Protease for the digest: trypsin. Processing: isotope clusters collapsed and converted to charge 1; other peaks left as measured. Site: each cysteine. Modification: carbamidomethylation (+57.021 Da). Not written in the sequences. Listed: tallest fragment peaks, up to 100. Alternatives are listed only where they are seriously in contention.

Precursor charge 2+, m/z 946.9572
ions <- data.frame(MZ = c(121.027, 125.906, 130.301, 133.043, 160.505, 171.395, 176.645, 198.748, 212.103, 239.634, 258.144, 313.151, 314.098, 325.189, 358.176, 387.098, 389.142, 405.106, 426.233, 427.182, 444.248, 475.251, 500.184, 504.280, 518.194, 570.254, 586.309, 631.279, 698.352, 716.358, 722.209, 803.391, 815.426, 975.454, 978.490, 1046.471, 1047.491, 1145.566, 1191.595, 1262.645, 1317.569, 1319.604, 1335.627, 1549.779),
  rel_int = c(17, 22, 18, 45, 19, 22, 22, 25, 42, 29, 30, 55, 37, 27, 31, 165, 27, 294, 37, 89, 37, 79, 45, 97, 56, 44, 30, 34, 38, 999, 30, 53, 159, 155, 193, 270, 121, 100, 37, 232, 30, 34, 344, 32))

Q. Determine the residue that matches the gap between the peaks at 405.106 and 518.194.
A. With a residue mass of 113.084, leucine or isoleucine (L/I) matches the gap of 113.088.

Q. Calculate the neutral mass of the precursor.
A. 1891.900 Da, which is the difference m/z − 1.00728 multiplied by 2.

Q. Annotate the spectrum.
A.
- y4, 504.280
- y6 +PD, 716.358
- y7 +V, 815.426
- y8 +Y, 978.490
- y10 +NV, 1191.595
- y11 +A, 1262.645
- b3 +EDC, 405.106
- b4 +L, 518.194
- b5 +I, 631.279
- y2-NH3, 258.144
- y6-H2O, 698.352
- b3-H2O, 387.098
- b4-H2O, 500.184
- int. PDTQQ, 570.254
- imm. C(cam), 133.043

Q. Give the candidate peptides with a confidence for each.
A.
1) EDCLIANVYVPDTQQK - 0.99

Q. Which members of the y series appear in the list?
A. y4, y6, y7, y8, y10 and y11.

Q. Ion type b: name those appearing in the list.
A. b3, b4 and b5.

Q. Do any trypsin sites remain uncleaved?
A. None were missed.